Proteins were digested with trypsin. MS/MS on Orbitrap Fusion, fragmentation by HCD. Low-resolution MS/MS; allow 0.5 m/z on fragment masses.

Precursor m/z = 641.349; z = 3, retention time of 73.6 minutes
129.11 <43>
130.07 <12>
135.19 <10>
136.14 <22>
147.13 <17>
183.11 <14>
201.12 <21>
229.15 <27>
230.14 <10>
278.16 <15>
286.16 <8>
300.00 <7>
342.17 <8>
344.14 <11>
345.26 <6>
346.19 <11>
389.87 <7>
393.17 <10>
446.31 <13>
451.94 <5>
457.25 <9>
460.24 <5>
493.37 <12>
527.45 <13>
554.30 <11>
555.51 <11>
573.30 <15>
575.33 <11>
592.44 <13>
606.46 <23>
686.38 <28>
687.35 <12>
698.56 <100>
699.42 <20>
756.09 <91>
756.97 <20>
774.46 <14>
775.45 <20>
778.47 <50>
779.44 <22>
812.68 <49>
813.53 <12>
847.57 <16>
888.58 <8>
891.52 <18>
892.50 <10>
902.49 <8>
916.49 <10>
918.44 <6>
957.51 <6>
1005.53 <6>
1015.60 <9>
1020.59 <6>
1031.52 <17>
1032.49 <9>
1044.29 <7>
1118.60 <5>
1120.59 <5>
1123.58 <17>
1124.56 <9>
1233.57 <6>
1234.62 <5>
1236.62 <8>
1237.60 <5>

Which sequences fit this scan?
TKDDIIICEIGEVFKAK (99%)

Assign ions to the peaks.
129.11 [y1-18] | 147.13 [y1] | 201.12 [y2-17] | 346.19 [y3] | 389.87 [y7^2+] | 446.31 [y8^2+] | 451.94 [b8^2+] | 460.24 [b4] | 493.37 [y4] | 573.30 [b5] | 575.33 [y5-17] | 592.44 [y5] | 686.38 [b6] | 687.35 [b6 isotope] | 778.47 [y7] | 779.44 [y7 isotope] | 888.58 [b16^2+] | 891.52 [y8] | 892.50 [y8 isotope] | 902.49 [b8] | 1020.59 [y9] | 1031.52 [b9] | 1032.49 [b9 isotope] | 1123.58 [y10] | 1124.56 [y10 isotope] | 1236.62 [y11] | 1237.60 [y11 isotope]

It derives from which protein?
Sorting and assembly machinery component 50 homolog (Samm50, Q8BGH2), residues 58 to 74.